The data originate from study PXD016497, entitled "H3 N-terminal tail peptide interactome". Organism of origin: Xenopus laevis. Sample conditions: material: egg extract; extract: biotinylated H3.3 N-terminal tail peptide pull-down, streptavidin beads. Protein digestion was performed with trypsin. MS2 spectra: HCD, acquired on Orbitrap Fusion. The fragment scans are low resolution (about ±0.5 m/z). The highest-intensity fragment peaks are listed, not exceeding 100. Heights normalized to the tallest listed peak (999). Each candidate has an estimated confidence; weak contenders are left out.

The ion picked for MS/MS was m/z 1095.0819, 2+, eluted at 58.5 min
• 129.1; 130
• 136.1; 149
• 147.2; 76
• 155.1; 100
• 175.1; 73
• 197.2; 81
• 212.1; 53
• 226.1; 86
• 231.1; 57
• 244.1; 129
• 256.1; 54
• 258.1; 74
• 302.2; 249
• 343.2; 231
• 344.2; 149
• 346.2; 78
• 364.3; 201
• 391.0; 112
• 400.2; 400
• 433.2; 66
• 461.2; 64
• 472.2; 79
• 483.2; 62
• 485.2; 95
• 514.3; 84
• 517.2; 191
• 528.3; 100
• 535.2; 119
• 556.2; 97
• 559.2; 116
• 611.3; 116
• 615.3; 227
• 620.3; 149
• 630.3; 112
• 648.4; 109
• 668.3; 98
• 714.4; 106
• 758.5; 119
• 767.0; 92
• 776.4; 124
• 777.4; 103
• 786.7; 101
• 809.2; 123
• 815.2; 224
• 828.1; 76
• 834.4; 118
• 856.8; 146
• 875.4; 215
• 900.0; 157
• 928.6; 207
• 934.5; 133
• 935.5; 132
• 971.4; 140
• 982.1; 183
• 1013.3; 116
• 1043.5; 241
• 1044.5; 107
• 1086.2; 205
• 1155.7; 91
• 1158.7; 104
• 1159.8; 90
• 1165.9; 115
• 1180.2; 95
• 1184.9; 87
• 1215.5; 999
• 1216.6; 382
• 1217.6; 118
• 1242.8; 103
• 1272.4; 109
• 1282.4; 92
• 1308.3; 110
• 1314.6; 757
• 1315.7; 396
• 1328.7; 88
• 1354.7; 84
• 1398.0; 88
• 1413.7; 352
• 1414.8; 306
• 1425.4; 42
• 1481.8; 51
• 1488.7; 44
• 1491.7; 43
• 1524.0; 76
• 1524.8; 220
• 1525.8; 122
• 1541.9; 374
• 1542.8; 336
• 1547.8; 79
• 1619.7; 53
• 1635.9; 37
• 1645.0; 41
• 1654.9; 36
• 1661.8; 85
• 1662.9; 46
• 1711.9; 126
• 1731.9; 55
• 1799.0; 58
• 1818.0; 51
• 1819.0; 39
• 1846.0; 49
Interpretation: FTAASGIQVVGDDLTVTNPKR
Estimated probability: 0.98
Chemical formula: C95H157N27O32
Monoisotopic mass: 2188.1488 Da
Intensity explained: 55%
Bond coverage: 15 of 20
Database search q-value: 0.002
Precursor neutral mass: 2188.149 Da
Fragment assignments: y1 (175.1) | b2-H2O (231.1) | b3-H2O (302.2) | b4 (391.0) | y3 (400.2) | b5-NH3 (461.2) | y4 (514.3) | b6-H2O (517.2) | b6 (535.2) | y5 (615.3) | a7 (620.3) | b7-H2O (630.3) | b7 (648.4) | y6 (714.4) | b8-H2O (758.5) | b8 (776.4) | y15++ (828.1) | b9 (875.4) | y17++ (900.0) | y8 (928.6) | y9 (1043.5) | y9 iso1 (1044.5) | precursor-H2O++ (1086.2) | y10 (1158.7) | y10 iso1 (1159.8) | y11 (1215.5) | y11 iso1 (1216.6) | y12 (1314.6) | y12 iso1 (1315.7) | y13 (1413.7) | y13 iso1 (1414.8) | y14 (1541.9) | y14 iso1 (1542.8) | y15 (1654.9) | y16 (1711.9) | y17 (1799.0)